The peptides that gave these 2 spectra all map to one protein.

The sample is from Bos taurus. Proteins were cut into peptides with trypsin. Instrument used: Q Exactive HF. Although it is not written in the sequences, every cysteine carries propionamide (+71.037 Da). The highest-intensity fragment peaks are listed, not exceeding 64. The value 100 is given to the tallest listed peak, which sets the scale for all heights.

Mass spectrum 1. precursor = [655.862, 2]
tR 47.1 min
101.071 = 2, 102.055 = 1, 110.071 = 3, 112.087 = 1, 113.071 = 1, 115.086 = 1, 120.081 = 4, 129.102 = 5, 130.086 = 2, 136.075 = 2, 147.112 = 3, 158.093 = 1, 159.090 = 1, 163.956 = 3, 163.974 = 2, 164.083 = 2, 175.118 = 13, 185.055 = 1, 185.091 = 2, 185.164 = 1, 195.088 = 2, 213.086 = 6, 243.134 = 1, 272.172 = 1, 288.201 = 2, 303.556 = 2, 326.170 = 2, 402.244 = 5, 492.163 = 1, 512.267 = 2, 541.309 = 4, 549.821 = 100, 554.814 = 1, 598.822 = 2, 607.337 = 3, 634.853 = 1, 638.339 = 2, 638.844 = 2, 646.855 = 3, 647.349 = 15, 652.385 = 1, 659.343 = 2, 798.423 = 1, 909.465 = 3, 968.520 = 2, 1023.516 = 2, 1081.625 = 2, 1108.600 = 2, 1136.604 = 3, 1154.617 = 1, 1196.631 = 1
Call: PDLGLRQENIR - 99%
Ion assignments:
* 101.07 = immonium Q
* 102.06 = immonium E
* 112.09 = immonium R-17
* 158.09 = y1-17
* 175.12 = y1
* 185.09 = a2
* 213.09 = b2
* 288.20 = y2
* 326.17 = b3
* 402.24 = y3
* 512.27 = b9^2
* 541.31 = y9-17^2
* 549.82 = y9^2
* 598.82 = y10-17^2
* 607.34 = y10^2
* 646.86 = parent-18^2
* 647.35 = parent-17^2
* 652.39 = b6
* 659.34 = y5
* 798.42 = y6-17
* 909.47 = b8
* 968.52 = y8-17
* 1023.52 = b9
* 1081.63 = y9-17
* 1108.60 = a10
* 1136.60 = b10
* 1196.63 = y10-17

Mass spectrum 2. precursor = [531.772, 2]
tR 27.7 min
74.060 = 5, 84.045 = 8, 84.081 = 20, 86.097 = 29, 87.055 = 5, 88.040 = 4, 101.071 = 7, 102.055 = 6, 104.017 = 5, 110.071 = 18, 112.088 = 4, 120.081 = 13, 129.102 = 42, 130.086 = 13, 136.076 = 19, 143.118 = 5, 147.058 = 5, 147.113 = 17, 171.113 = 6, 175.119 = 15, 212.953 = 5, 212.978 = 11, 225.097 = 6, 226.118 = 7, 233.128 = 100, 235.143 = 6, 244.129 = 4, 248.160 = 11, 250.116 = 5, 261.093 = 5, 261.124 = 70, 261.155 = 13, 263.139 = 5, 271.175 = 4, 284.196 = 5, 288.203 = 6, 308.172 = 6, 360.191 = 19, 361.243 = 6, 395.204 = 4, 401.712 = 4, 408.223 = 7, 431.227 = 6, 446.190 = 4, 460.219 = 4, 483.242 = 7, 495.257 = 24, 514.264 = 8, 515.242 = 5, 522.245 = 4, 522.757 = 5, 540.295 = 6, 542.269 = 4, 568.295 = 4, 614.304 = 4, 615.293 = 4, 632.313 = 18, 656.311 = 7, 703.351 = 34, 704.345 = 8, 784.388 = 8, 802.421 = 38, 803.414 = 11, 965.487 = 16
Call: PYVAHSFNK - 99%
Ion assignments:
* 84.08 = immonium K-17
* 87.06 = immonium N
* 110.07 = immonium H
* 120.08 = immonium F
* 129.10 = y1-18
* 130.09 = y1-17
* 136.08 = immonium Y
* 143.12 = int VA-28
* 147.11 = y1
* 171.11 = int VA
* 225.10 = int HS
* 233.13 = a2
* 235.14 = int YV-28
* 244.13 = y2-17
* 261.12 = b2
* 261.16 = y2
* 263.14 = int YV
* 308.17 = int VAH
* 360.19 = b3
* 395.20 = int VAHS
* 401.71 = y7^2
* 408.22 = y3
* 431.23 = b4
* 483.24 = y8^2
* 495.26 = y4
* 540.30 = a5
* 568.30 = b5
* 614.30 = y5-18
* 615.29 = y5-17
* 632.31 = y5
* 703.35 = y6
* 784.39 = b7-18
* 802.42 = y7
* 965.49 = y8

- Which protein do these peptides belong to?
  Pyruvate carboxylase, mitochondrial (PC, Q29RK2).

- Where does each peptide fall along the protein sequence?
  PDLGLRQENIR (358-368), PYVAHSFNK (592-600).

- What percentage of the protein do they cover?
  The sequence coverage is 20 of 1178 residues, equal to 2%.